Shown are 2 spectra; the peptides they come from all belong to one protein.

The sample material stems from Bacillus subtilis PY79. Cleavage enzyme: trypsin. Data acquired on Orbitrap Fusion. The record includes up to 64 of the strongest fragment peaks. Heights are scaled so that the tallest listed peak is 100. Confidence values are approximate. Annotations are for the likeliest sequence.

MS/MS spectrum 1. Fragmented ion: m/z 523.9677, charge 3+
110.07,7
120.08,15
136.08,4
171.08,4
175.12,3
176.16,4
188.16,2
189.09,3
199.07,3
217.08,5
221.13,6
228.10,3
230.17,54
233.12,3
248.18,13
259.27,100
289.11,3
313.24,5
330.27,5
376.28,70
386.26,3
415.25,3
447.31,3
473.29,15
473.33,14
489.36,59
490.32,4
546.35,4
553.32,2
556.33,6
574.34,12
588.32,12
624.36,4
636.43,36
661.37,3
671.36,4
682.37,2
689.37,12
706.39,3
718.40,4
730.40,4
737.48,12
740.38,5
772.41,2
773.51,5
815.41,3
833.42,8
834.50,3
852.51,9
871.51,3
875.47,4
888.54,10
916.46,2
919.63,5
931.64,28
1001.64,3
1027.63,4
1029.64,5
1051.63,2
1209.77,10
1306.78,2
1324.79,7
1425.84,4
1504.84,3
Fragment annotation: y1 +K(tmt) at 376.28; y2 +L at 489.36; y3 +F at 636.43; y4 +T at 737.48; y5 +D at 852.51; y6 +K(tmt) at 1209.77; y7 +D at 1324.79; y8 +T at 1425.84; b5 at 718.40; b6 +D at 833.42; y5-H2O at 834.50; y7-H2O at 1306.78; b3-H2O at 228.10; b6-H2O at 815.41; b7-H2O at 916.46; int(TDK(tmt)-H2O) at 556.33; int(TDK(tmt)) at 574.34; int(DK(tmt)D) at 588.32; int(STDK(tmt)) at 661.37; int(TDK(tmt)D) at 689.37; F immonium at 120.08; cleaved tag at 230.17
Call: GSTDK(tmt)DTFLK(tmt), 0.99

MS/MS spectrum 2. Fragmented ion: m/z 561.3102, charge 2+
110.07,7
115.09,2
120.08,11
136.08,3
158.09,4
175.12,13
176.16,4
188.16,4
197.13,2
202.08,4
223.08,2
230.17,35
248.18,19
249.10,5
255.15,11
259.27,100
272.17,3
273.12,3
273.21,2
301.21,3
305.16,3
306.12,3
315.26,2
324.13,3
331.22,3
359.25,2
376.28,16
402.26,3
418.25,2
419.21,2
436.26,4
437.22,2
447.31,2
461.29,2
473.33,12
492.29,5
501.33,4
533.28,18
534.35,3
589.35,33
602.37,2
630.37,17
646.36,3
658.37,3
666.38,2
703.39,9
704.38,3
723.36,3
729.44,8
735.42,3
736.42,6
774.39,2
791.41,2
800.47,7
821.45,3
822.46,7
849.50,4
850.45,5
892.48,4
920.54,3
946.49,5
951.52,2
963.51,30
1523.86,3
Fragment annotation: y1 +R at 175.12; y2 +P at 272.17; y5 +LGF at 589.35; y6 +N(deam) at 704.38; y7 +S at 791.41; b1 +(tmt)-T at 331.22; b2 +S at 418.25; b3 +N(deam) at 533.28; b4 +L at 646.36; b5 +G at 703.39; b6 +F at 850.45; y1-NH3 at 158.09; y2-NH3 at 255.15; y7-NH3 at 774.39; a6 at 822.46; F immonium at 120.08; cleaved tag at 230.17
Call: (tmt)-TSN(deam)LGFPR, 0.99

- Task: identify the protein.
  5-methyltetrahydropteroyltriglutamate--homocysteine methyltransferase (metE, P80877).

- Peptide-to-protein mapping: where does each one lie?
  TSNLGFPR (6-13), GSTDKDTFLK (30-39).

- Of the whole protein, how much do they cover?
  18 of 762 residues, which is 2%.